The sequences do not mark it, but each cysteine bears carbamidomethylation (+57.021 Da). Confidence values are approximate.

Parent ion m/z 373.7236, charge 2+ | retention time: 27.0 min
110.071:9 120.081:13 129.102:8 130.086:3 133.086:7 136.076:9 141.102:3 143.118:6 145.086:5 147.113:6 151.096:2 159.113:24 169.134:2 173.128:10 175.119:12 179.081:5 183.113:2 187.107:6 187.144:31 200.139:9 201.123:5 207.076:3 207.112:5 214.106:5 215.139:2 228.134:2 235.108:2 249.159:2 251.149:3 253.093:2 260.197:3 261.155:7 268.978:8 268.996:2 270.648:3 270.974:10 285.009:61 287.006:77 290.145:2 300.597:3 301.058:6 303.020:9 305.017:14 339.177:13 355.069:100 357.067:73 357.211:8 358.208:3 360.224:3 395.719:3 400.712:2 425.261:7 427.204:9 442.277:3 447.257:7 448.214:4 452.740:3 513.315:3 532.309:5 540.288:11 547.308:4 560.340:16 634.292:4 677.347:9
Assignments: 147.113 y1 | 261.155 y3 | 360.224 y4 | 447.257 y5 | 560.340 y6 | 187.107 b2 | 129.102 y1-H2O | 130.086 y1-NH3 | 159.113 a2
Candidates, best first: {"SVLSVGGK": "90%"}
Mods: none; Elemental formula: C32H59N9O11; Calculated mass: 745.4334 Da; Precursor mass error: -1.0 ppm; Intensity explained: 12%; Species: Phaffia rhodozyma; Observed mass: 745.433 Da

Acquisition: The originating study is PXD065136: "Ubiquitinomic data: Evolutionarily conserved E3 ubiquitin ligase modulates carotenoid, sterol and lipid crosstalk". organism=Phaffia rhodozyma. The proteins had been digested by trypsin. The measurements used Q Exactive HF-X as the mass spectrometer and HCD for fragmentation.